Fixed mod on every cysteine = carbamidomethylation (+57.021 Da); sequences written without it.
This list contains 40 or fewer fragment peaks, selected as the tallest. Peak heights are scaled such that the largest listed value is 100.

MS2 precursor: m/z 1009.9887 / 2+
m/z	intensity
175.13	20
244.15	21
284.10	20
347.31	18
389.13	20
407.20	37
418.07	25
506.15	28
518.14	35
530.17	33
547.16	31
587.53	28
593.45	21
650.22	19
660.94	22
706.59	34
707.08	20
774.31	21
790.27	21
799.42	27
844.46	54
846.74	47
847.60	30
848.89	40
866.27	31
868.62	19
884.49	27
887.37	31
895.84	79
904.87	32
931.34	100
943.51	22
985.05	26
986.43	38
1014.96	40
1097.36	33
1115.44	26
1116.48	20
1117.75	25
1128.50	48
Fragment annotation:
389.13  y(3)-H2O
407.20  y(3)
547.16  b(5)-H2O
650.22  a(6)
774.31  b(7)-NH3
799.42  y(6)
1115.44  y(9)
1116.48  y(9) iso1
Rank 1: QYGTDLIISDNTYQPYK (low)

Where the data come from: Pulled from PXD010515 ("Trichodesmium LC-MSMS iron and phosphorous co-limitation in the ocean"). Sample: Trichodesmium erythraeum IMS101. Proteins extracted, embedded in polyacrylamide tube gel, reduced, alkylated, trypsin digested, peptides extracted; label-free LC-MS/MS on Orbitrap Fusion. Recorded for this sample: strain: IMS101. Peptides were generated by digestion with trypsin. Recorded on Orbitrap Fusion. The fragment scans are low resolution (about ±0.5 m/z).